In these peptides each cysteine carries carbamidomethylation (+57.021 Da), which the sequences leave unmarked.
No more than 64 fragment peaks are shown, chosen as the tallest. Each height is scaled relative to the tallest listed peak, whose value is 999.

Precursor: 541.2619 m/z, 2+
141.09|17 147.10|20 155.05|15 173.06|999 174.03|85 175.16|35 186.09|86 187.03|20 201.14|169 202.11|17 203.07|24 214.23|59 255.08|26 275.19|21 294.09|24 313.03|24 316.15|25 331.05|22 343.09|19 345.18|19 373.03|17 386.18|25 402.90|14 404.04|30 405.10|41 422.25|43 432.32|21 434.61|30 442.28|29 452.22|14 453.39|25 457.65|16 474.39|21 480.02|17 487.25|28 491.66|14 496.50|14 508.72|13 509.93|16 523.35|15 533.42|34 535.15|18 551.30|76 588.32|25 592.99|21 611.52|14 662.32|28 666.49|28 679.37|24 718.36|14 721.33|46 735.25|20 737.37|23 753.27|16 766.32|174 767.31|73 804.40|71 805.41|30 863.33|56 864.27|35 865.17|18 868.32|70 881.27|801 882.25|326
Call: SIDSQEQFK [99%]
Mass error: +0.5 ppm
Bond coverage: 7 of 8
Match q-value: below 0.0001
Peak labels:
141.09|17(none) 147.10|20(y1) 155.05|15(none) 173.06|999(a2) 174.03|85(none) 175.16|35(none) 186.09|86(none) 187.03|20(none) 201.14|169(b2) 202.11|17(none) 203.07|24(none) 214.23|59(none) 255.08|26(none) 275.19|21(none) 294.09|24(y2) 313.03|24(none) 316.15|25(b3) 331.05|22(none) 343.09|19(none) 345.18|19(none) 373.03|17(none) 386.18|25(none) 402.90|14(none) 404.04|30(none) 405.10|41(none) 422.25|43(y3) 432.32|21(none) 434.61|30(none) 442.28|29(none) 452.22|14(none) 453.39|25(none) 457.65|16(none) 474.39|21(none) 480.02|17(none) 487.25|28(none) 491.66|14(none) 496.50|14(none) 508.72|13(none) 509.93|16(none) 523.35|15(none) 533.42|34(none) 535.15|18(none) 551.30|76(y4) 588.32|25(none) 592.99|21(none) 611.52|14(none) 662.32|28(y5-NH3) 666.49|28(none) 679.37|24(y5) 718.36|14(none) 721.33|46(none) 735.25|20(none) 737.37|23(none) 753.27|16(none) 766.32|174(y6) 767.31|73(y6 iso1) 804.40|71(none) 805.41|30(none) 863.33|56(y7-H2O) 864.27|35(y7-H2O iso1) 865.17|18(none) 868.32|70(none) 881.27|801(y7) 882.25|326(y7 iso1)

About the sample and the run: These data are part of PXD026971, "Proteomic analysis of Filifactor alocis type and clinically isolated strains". The specimen is from Filifactor alocis. The study compares the whole proteomes of a Filifactor alocis reference strain and nine clinical oral isolates by label-free quantification, in triplicate cultures per strain. Strains carrying the RTX toxin gene ftxA are compared with strains lacking it. The sample: material: cells; medium: fastidious anaerobe agar; time: 3 days; extract: tryptic digest (PreOmics iST). For digestion, trypsin was used. For these measurements the instrument was Orbitrap Fusion and fragmentation was done by HCD. Fragment masses are of low resolution, good to about 0.5 m/z.